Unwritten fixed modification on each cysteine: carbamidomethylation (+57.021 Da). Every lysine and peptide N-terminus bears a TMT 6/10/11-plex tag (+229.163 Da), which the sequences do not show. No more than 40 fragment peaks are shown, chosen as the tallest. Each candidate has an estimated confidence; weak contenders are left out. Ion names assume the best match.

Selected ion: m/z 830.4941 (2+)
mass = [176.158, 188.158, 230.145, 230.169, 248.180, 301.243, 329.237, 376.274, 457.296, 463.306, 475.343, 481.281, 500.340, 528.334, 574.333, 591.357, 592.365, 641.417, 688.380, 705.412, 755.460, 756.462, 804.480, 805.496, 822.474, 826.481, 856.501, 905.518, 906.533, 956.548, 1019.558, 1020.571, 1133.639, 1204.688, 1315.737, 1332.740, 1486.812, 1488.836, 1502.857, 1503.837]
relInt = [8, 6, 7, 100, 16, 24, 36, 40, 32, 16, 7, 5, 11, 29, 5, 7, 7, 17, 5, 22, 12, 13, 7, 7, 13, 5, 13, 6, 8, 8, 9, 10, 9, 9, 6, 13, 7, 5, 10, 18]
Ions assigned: y(1) +K 376.274, y(2) +S 463.306, y(3) +Q 591.357, y(4) +N 705.412, y(5) +V 804.480, y(6) +T 905.518, y(7) +N 1019.558, b(1) +V 329.237, b(2) +Q 457.296, b(3) +A 528.334, b(4) +L 641.417, b(5) +N 755.460, b(6) +T 856.501, y(3)-NH3 574.333, y(4)-NH3 688.380, a(1) 301.243, a(3) 500.340, cleaved tag 230.169
Call: VQALNTVNQSK
Confidence: 0.99
Modifications: only the fixed ones; Calculated monoisotopic mass: 1658.9721 Da; Intensity explained: 66%; Precursor neutral mass: 1658.974 Da

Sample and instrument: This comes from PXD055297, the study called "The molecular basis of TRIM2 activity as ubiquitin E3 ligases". Species in the dataset: Homo sapiens and Mus musculus. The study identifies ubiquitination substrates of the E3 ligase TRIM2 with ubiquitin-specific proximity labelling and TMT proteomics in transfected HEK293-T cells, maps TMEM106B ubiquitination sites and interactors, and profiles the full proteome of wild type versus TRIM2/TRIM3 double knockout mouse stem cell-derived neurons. Experimental condition: method: TMT isobaric labelling, high pH reversed-phase fractionation, nanoLC-MS/MS DDA; fraction: fraction 3. Cleavage enzyme: trypsin. Fragmented using HCD.